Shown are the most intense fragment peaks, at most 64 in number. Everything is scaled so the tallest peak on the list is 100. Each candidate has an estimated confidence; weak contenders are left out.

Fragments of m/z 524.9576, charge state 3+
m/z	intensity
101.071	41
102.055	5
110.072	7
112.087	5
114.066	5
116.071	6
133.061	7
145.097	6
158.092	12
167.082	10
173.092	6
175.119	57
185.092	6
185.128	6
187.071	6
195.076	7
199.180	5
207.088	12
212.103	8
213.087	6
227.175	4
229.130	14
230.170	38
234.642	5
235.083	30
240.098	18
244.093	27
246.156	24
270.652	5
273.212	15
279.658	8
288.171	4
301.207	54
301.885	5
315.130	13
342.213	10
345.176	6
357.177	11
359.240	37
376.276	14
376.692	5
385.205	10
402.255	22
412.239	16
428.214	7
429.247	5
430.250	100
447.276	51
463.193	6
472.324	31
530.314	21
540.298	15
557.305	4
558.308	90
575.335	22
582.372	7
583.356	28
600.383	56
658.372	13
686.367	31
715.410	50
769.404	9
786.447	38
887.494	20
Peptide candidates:
  [TMT6plex]-AEQQTADQLLAR, very strong, 99%
Modified residues: a TMT 6/10/11-plex tag on the N-terminus
Elemental formula: C63[13C]4H114N19[15N]O23
Monoisotopic mass: 1571.8470 Da
Matched intensity: 77%
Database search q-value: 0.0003
Protein's organism: Mus musculus
Residues whose order the peaks leave open: none
Ion assignments: 101.071 imm Q | 102.055 imm E | 112.087 imm R-NH3 | 145.097 int. TA-CO | 158.092 y1-NH3 | 173.092 int. TA | 175.119 y1 | 185.128 int. LA | 187.071 int. AD | 199.180 int. LL-CO | 227.175 int. LL | 229.130 y2-NH3 | 230.170 cleaved tag | 244.093 int. DQ | 246.156 y2 | 273.212 a1 | 301.207 b1 | 315.130 int. ADQ | 342.213 y3-NH3 | 357.177 int. DQL | 359.240 y3 | 402.255 a2 | 412.239 b2-H2O | 428.214 int. ADQL | 430.250 b2 | 472.324 y4 | 530.314 a3 | 540.298 b3-H2O | 558.308 b3 | 583.356 y5-NH3 | 600.383 y5 | 658.372 a4 | 686.367 b4 | 715.410 y6 | 769.404 b5-H2O | 786.447 y7 | 887.494 y8

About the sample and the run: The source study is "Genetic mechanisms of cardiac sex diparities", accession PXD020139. Organism: Mus musculus. Recorded for this sample: material: heart; mixed conditions: sexes and strains or genotypes in one TMT set; fraction: 3. Protein digestion was performed with trypsin. The fragmentation method was HCD, and the measurements were made on Q Exactive HF.